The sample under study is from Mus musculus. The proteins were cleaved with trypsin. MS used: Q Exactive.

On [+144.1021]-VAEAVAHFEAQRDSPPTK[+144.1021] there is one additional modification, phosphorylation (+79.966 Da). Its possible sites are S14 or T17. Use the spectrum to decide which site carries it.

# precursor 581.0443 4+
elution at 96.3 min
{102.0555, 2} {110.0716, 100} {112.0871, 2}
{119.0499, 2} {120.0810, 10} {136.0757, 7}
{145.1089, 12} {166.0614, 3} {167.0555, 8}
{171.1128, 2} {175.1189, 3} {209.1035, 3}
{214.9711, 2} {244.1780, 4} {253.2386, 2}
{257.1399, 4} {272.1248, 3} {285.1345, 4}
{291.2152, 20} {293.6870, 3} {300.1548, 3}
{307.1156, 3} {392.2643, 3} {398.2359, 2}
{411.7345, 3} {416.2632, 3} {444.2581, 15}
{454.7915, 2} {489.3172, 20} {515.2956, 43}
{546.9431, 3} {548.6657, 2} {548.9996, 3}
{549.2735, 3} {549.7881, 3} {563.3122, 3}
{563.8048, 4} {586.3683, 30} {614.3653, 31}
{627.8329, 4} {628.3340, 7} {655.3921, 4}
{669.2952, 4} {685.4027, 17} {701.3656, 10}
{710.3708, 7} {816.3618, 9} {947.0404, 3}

It is on S14, making the peptide [+144.1021]-VAEAVAHFEAQRDS[+79.9663]PPTK[+144.1021]. The modification must be on S14, not on T17, to fit y2 at 392.2643, y3 at 489.3172 and y4 at 586.3683.

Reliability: confident
Explained peaks:
m/z 102.06: immonium E
m/z 110.07: immonium H
m/z 112.09: immonium R-17
m/z 120.08: immonium F
m/z 145.11: cleaved tag
m/z 171.11: AV internal
m/z 209.10: AH internal
m/z 244.18: b1
m/z 257.14: HF-28 internal
m/z 272.12: AEA internal
m/z 285.13: HF internal
m/z 291.22: y1
m/z 293.69: y4(2+)
m/z 300.15: EAV internal
m/z 392.26: y2
m/z 411.73: b7(2+)
m/z 416.26: a3
m/z 444.26: b3
m/z 489.32: y3
m/z 515.30: b4
m/z 549.79: b9(2+)
m/z 563.31: y9-98(2+)
m/z 586.37: y4
m/z 614.37: b5
m/z 627.83: y10-98(2+)
m/z 655.39: y5-98
m/z 685.40: b6
m/z 701.37: y11-98(2+)